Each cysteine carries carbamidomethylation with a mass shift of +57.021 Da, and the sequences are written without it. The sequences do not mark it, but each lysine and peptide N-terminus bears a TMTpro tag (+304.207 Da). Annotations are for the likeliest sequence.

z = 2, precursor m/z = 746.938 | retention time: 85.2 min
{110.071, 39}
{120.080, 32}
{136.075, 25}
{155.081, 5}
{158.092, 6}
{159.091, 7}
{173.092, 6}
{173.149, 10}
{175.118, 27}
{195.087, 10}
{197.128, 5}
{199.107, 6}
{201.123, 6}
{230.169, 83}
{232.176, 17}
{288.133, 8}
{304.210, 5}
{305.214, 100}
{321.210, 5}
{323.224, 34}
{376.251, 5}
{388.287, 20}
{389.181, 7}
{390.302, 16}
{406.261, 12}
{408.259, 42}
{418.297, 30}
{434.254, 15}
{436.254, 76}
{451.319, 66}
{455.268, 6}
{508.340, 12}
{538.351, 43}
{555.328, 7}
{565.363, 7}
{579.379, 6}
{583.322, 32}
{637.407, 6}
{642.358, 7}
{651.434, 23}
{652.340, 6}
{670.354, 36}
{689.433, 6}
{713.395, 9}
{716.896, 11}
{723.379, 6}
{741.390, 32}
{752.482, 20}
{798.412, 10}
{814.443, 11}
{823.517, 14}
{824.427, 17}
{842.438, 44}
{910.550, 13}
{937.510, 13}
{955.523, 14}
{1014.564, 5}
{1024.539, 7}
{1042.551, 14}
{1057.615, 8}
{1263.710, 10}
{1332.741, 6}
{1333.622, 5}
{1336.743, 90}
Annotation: 120.08 = immonium F, 155.08 = internal-AT-H2O, 173.09 = internal-AT, 201.12 = internal-LS, 305.21 = tag ion, 408.26 = a1, 436.25 = b1, 451.32 = y1, 538.35 = y2, 555.33 = a2, 583.32 = b2, 642.36 = a3, 651.43 = y3, 652.34 = b3-H2O, 670.35 = b3, 713.40 = a4, 723.38 = b4-H2O, 741.39 = b4, 752.48 = y4, 814.44 = a5, 823.52 = y5, 824.43 = b5-H2O, 842.44 = b5, 910.55 = y6, 937.51 = b6-H2O, 955.52 = b6, 1014.56 = a7, 1024.54 = b7-H2O, 1042.55 = b7, 1057.62 = y7
ID: MFSATLSK
Chance of being right: 0.99
Modifications: only the fixed ones; Chemical formula: C55[13C]14H115N11[15N]4O18S; Bond coverage: 7 of 7; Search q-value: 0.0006; Precursor neutral mass: 1491.861 Da; Specificity: one end was not made by the enzyme

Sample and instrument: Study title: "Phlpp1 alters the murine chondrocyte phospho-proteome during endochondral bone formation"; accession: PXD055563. organism=Mus musculus. Conditions of this sample: material: chondrocytes; extract: total protein (unenriched); fraction: 11. The proteins had been digested by trypsin. Data acquired on Orbitrap Fusion Lumos.